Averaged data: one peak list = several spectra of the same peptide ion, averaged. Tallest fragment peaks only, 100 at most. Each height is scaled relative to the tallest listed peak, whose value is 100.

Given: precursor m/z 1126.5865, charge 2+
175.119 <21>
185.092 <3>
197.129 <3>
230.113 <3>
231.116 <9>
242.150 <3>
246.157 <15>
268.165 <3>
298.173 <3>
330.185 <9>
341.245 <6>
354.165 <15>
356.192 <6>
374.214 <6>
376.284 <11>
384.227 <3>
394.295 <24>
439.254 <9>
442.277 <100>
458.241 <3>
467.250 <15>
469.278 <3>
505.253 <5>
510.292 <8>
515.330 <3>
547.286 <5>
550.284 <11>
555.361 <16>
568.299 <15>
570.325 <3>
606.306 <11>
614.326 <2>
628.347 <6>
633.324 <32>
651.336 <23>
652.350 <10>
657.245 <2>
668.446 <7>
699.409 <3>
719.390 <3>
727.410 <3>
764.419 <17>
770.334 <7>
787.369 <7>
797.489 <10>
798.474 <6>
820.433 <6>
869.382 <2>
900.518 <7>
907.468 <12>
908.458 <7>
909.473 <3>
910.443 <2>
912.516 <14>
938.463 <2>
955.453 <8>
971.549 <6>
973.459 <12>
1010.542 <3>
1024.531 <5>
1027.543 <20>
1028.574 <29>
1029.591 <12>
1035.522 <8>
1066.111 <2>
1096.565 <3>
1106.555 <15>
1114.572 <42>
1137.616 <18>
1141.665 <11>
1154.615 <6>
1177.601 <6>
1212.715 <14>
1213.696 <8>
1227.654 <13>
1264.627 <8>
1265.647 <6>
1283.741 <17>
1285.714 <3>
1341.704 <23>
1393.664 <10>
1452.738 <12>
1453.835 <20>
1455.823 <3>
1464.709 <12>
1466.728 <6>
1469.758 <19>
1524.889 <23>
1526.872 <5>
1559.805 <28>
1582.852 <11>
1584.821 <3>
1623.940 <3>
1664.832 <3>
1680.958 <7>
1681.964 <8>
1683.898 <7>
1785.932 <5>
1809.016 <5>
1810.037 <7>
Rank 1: Q(-17.03)ELLTTLQN(+0.98)LSN(+0.98)DELLPVAR (confidence 0.98)
Bonds covered: 13 of 19 | Species: Escherichia coli | Stretches of unproven order: Q1-L3, T6-N9, P17-V18
Peak identities: y1 = 175.119, y2 = 246.157, internal-PVA = 268.165, b3 = 354.165, a4 = 439.254, y4 = 442.277, b4 = 467.250, b5-H2O = 550.284, y5 = 555.361, b5 = 568.299, b6-H2O = 651.336, b6-H2O M+1 = 652.350, y6 = 668.446, b7-H2O = 764.419, y7 = 797.489, y8 = 912.516, y9 = 1027.543, y10-H2O = 1096.565, y10 = 1114.572, y11 = 1227.654, y13-H2O = 1452.738, y16 = 1785.932

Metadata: Source species: Escherichia coli. Fragmentation by HCD.